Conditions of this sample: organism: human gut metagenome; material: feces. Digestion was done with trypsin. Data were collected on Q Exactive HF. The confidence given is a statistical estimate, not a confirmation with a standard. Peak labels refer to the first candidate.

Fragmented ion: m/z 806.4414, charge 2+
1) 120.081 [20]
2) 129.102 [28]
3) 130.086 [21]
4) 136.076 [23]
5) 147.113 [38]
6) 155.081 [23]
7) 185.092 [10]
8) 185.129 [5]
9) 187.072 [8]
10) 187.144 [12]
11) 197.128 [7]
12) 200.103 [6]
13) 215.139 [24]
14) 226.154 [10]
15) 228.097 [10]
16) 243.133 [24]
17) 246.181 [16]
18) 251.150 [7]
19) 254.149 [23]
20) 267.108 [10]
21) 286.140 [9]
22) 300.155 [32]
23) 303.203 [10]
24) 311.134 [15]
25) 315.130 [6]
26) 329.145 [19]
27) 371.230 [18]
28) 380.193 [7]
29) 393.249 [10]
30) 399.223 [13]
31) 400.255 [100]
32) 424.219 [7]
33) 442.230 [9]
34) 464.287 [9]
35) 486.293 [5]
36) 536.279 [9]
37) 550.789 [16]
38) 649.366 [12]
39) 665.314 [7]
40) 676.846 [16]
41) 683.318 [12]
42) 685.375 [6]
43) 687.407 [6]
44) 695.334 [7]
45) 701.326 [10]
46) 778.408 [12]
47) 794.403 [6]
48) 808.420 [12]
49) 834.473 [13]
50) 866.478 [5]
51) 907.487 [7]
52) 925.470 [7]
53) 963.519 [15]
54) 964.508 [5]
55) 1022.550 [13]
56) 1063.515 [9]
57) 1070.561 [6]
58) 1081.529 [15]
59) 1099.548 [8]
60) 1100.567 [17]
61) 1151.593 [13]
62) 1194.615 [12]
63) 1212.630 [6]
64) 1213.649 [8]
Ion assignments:
- y(1), 147.113
- y(2), 246.181
- y(3), 303.203
- y(4), 400.255
- y(7), 687.407
- y(8), 834.473
- y(9), 963.519
- y(10), 1100.567
- y(10)^2, 550.789
- y(11), 1213.649
- y(13)^2, 685.375
- b(2), 243.133
- b(3), 300.155
- b(4), 399.223
- b(6), 649.366
- b(7), 778.408
- b(8), 925.470
- b(10), 1099.548
- b(11), 1212.630
- y(1)-H2O, 129.102
- y(1)-NH3, 130.086
- b(10)-H2O, 1081.529
- b(11)-H2O, 1194.615
- a(2), 215.139
- a(4), 371.230
- PG internal, 155.081
- EG internal, 187.072
- LH internal, 251.150
- PGV internal, 254.149
- HE internal, 267.108
- EGV internal, 286.140
- LHE internal, 380.193
- imm(F), 120.081
Top candidate: IEGVLHEFSSIPGVK [0.99]
PTMs: none | Calculated monoisotopic mass: 1610.8668 Da | Bonds covered: 12 of 14 | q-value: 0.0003
Apparently also in the isolation window: SGTTLETLTNEAFVK (2+), giving y(3) 393.249, y(4) 464.287, y(7) 808.420, y(9) 1022.550, y(10) 1151.593